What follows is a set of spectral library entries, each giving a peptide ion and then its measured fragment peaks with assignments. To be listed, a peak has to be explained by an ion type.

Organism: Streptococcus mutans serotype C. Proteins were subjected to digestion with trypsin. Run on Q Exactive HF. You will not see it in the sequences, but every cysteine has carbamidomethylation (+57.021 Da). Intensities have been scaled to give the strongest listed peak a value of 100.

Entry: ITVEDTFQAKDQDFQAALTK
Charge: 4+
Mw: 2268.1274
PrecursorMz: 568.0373
mz_array: [187.144,197.129,215.139,230.149,248.160,256.165,271.140,296.195,307.186,344.144,357.214,361.243,432.280,445.193,487.216,503.319,613.364,614.351,631.381,641.310,659.327,723.369,723.868,737.348,778.442,893.458,1136.562,1335.690]
intensity_array: [47,46,75,18,74,10,11,29,12,12,12,36,44,16,17,100,11,45,50,22,38,14,16,21,18,13,18,10]
label: ["a2","b2-H2O","b2","y2-H2O","y2","internal AAL","internal QAA","b3-H2O","y6-H2O++","internal VED","internal AALT","y3","y4","internal TVED","internal KDQD","y5","y6-H2O","y6-NH3","y6","b6-H2O","b6","y13-H2O++","y13-NH3++","b13-H2O++","y7","y8","y10","y12"]
Chance of being right: 0.99